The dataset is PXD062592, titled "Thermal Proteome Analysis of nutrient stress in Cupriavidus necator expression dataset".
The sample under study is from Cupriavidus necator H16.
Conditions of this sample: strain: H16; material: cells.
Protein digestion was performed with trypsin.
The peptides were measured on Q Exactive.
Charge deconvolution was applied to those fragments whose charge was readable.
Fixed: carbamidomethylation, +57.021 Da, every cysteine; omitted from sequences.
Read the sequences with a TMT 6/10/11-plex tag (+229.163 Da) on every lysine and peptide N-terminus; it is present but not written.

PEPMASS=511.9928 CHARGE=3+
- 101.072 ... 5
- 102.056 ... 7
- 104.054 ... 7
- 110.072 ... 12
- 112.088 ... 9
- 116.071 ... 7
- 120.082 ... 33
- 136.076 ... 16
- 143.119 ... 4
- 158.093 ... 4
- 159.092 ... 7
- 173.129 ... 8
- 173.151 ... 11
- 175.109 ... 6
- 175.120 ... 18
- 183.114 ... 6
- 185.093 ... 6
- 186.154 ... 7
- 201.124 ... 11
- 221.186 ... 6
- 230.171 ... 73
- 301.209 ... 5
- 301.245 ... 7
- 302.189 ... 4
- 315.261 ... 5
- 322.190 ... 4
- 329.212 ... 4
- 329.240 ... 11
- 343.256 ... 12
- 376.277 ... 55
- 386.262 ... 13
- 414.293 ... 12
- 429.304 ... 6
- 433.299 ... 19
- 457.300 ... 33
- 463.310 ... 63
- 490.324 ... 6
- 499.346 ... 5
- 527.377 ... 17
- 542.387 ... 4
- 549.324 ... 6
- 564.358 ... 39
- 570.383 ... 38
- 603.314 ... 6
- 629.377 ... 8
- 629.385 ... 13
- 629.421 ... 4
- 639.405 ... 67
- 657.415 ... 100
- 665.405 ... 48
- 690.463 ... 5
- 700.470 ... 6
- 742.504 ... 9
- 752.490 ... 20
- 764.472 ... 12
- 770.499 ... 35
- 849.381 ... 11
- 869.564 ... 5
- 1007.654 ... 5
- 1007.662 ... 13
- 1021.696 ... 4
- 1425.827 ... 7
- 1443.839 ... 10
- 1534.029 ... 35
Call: VGALSIVTTSK - 99%
Monoisotopic mass: 1532.9543 Da | Intensity explained: 63% | Bond coverage: 10 of 10 | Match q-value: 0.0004 | Protein: Aminotransferase (tyrB1, Q0KCH9) | Species: Cupriavidus necator | Observed mass: 1532.957 Da | Order taken from the database: none
Labelled peaks: 376.277 [y_1 +K] | 463.310 [y_2 +S] | 564.358 [y_3 +T] | 665.405 [y_4 +T] | 764.472 [y_5 +V] | 329.240 [b_1 +V] | 386.262 [b_2 +G] | 457.300 [b_3 +A] | 570.383 [b_4 +L] | 657.415 [b_5 +S] | 770.499 [b_6 +I] | 869.564 [b_7 +V] | 639.405 [b_5-H2O] | 752.490 [b_6-H2O] | 301.245 [a_1] | 429.304 [a_3] | 542.387 [a_4] | 629.421 [a_5] | 742.504 [a_6] | 173.129 [LS-CO internal] | 183.114 [LS-H2O internal] | 201.124 [LS internal] | 230.171 [tag ion]